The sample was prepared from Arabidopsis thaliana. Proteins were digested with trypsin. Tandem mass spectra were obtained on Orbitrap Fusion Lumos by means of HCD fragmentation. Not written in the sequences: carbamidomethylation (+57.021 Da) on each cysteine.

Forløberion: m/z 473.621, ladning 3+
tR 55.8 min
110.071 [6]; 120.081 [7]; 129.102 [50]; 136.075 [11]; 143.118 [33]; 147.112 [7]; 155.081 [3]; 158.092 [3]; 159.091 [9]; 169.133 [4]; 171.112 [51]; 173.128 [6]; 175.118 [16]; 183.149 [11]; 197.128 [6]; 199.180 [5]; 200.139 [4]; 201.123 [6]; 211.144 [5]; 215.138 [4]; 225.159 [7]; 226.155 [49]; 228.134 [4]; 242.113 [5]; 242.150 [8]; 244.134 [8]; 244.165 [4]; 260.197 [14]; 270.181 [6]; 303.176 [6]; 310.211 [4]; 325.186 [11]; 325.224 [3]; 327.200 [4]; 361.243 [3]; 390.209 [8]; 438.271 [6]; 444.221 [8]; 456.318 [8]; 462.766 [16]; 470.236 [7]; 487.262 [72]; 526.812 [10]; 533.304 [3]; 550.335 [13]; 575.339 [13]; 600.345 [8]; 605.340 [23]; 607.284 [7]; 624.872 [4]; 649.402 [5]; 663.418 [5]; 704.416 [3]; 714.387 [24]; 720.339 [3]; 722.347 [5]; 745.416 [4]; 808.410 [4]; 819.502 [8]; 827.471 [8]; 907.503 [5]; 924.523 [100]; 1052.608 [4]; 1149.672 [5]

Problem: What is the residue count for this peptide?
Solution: Length: 13 residues.

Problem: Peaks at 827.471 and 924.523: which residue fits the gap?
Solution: Subtraction gives 97.052, which matches the residue mass of proline (P) (97.053).

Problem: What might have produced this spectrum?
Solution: VAVPKPINLPSQR
Est. probability: 0.99

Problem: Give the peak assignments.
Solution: 143.118 a2 | 158.092 y1-17 | 169.133 internal-VP-28 | 171.112 b2 | 175.118 y1 | 183.149 internal-PI-28 | 197.128 internal-VP | 200.139 internal-IN-28 | 211.144 internal-PI | 226.155 internal-PK | 228.134 internal-IN | 244.134 y4^2+ | 270.181 b3 | 303.176 y2 | 325.186 internal-PIN | 325.224 internal-VPK | 390.209 y3 | 438.271 internal-PINL | 462.766 y8^2+ | 470.236 y4-17 | 487.262 y4 | 526.812 y9^2+ | 550.335 internal-PKPIN | 575.339 y10^2+ | 600.345 y5 | 624.872 y11^2+ | 663.418 internal-PKPINL | 714.387 y6 | 819.502 b8 | 827.471 y7 | 907.503 y8-17 | 924.523 y8 | 1149.672 y10